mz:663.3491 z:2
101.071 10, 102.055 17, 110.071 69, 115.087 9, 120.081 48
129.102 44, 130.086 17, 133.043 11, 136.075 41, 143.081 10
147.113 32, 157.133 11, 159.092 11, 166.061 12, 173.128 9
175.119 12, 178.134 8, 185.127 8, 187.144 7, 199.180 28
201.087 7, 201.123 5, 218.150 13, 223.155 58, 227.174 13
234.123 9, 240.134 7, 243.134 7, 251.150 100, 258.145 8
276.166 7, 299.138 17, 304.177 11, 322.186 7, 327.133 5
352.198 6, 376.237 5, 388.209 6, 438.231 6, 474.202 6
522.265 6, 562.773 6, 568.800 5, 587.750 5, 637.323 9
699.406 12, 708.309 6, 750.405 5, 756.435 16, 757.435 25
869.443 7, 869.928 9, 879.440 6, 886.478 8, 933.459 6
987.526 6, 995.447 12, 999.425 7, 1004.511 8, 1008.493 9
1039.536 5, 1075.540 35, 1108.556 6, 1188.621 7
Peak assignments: 147.113 = y1 +K, 218.150 = y2 +A, 933.459 = y8, 1004.511 = y9 +A, 1075.540 = y10 +A, 1188.621 = y11 +L, 251.150 = b2 +HL, 322.186 = b3 +A, 522.265 = b5 +AE, 995.447 = b9, 1108.556 = b10 +I, 129.102 = y1-18, 130.086 = y1-17, 201.123 = y2-17, 304.177 = b3-18, 223.155 = a2, 115.087 = int. AA-28, 143.081 = int. AA, 157.133 = int. LA-28, 185.127 = int. LA, 201.087 = int. AE, 243.134 = int. EI, 474.202 = int. AEIC(cam), 102.055 = E immonium, 110.071 = H immonium, 133.043 = C(cam) immonium
ID: HLAAEIC(cam)AEIAK
Match confidence: near certain, 99%
Calculated monoisotopic mass: 1324.6809 Da | Precursor mass error: +2.1 ppm | Bonds covered: 8 of 11 | Precursor neutral mass: 1324.684 Da | Order not fixed by the main ion series: I6-E9

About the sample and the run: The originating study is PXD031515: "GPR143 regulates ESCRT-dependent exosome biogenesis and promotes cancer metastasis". Sample: Homo sapiens. The mass spectrometer used for acquisition was Q Exactive.